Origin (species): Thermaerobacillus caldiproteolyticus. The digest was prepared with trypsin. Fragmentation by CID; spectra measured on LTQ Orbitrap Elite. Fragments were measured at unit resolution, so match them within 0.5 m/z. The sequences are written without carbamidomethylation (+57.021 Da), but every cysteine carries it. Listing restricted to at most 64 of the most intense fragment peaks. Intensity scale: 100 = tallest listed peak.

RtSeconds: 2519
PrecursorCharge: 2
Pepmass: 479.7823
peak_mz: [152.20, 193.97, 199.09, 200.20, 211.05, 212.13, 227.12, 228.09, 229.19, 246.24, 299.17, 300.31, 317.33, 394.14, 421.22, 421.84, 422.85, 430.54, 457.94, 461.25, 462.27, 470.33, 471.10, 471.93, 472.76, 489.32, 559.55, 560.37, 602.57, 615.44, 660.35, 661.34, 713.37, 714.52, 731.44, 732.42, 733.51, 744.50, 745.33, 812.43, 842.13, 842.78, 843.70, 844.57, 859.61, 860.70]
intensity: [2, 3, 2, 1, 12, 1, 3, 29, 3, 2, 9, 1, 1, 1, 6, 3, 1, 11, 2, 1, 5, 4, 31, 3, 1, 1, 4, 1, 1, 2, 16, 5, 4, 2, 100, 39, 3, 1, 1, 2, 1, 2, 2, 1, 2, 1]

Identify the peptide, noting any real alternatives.
VQATELAVK
Assignment confidence: 0.99

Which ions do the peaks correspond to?
211.05 = b2-NH3, 228.09 = b2, 246.24 = y2, 299.17 = b3, 430.54 = y8++ or y4, 471.10 = precursor-H2O++, 660.35 = y6, 661.34 = y6 M+1, 731.44 = y7, 732.42 = y7 M+1, 859.61 = y8, 860.70 = y8 M+1

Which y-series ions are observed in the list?
y2, y6, y7 and y8.

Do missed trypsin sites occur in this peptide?
The peptide contains none.

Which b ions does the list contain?
b2 and b3.